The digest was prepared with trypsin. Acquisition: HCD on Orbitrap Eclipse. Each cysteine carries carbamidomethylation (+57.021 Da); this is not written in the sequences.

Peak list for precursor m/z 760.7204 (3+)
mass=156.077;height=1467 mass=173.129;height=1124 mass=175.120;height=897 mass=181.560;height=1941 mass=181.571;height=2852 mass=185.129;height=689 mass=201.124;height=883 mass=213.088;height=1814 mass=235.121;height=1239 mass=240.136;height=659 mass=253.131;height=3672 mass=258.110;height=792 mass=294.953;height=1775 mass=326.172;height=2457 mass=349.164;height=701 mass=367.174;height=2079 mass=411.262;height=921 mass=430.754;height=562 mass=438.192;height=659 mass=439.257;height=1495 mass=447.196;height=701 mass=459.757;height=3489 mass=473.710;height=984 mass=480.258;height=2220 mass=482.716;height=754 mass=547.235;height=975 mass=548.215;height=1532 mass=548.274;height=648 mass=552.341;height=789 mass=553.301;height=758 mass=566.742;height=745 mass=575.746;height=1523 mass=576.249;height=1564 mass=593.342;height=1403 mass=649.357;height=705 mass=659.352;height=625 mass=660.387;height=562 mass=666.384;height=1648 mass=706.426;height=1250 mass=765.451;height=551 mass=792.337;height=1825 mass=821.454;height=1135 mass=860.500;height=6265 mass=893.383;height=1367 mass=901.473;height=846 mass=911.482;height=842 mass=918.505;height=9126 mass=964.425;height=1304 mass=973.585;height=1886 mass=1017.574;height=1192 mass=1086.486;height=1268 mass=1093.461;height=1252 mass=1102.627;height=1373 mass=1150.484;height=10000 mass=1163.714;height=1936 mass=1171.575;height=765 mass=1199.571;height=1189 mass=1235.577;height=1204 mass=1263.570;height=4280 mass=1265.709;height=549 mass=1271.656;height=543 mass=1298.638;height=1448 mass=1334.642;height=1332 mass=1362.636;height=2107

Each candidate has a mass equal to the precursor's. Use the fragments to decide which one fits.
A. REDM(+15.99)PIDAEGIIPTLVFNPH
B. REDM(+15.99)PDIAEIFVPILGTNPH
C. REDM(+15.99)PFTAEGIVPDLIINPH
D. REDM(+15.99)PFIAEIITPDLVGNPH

C; REDM(+15.99)PFTAEGIVPDLIINPH. b and y ions matched to peaks: 4 for A, 4 for B, 22 for C and 5 for D.

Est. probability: 99%
Peaks accounted for:
m/z 156.077: y1
m/z 253.131: y2
m/z 367.174: y3
m/z 480.258: y4
m/z 593.342: y5
m/z 706.426: y6
m/z 821.454: y7
m/z 918.505: y8
m/z 459.757: y8 2+
m/z 1017.574: y9
m/z 548.215: b4
m/z 792.337: b6
m/z 893.383: b7
m/z 447.196: b7 2+
m/z 964.425: b8
m/z 482.716: b8 2+
m/z 1093.461: b9
m/z 547.235: b9 2+
m/z 1150.484: b10
m/z 575.746: b10 2+
m/z 1263.570: b11
m/z 1362.636: b12
m/z 235.121: y2-H2O
m/z 349.164: y3-H2O
m/z 901.473: y8-NH3
m/z 438.192: b7-H2O 2+
m/z 473.710: b8-H2O 2+
m/z 1086.486: b10-CH4SO
m/z 566.742: b10-H2O 2+
m/z 1199.571: b11-CH4SO
m/z 1298.638: b12-CH4SO
m/z 1235.577: a11
m/z 1334.642: a12
m/z 213.088: internal PD
m/z 258.110: internal AEG
m/z 326.172: internal PDL
m/z 439.257: internal PDLI
m/z 552.341: internal PDLII
m/z 666.384: internal PDLIIN
m/z 576.249: b10 2+ iso1